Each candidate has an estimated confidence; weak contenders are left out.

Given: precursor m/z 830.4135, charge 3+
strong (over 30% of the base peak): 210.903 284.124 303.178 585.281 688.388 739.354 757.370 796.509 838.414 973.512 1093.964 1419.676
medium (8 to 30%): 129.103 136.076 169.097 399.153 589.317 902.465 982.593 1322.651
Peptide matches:
#1 NHAYVATVVDPADYADVVAELEK - 0.90
Modified residues: none; Explained intensity: 60%; Cleavages seen: 8 of 22; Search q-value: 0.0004; Protein match: Bifunctional purine biosynthesis protein PurH (purH, Q57B71); Protein positions: 150-172; Protein's organism: Brucella abortus; Neutral mass: 2488.219 Da; Stretches of unproven order: N1-V5, A6-T7, V8-D10, A12-Y14, D16-V17, A19-K23
Marked peaks: 589.32 y5, 688.39 y6 +V, 902.47 y8 +DV, 973.51 y9 +A, 1322.65 y12 +ADY, 1419.68 y13 +P, 585.28 b5, 757.37 b7 +AT, 129.10 y1-H2O, 739.35 b7-H2O, 838.41 b8-H2O, 169.10 internal-PA, 284.12 internal-DPA, 399.15 internal-DPAD, 136.08 immonium Y

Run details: The biological source of the sample is Brucella abortus. Experimental condition: strain: 104-M; material: cells. The protease here was trypsin. These spectra were measured on Q Exactive.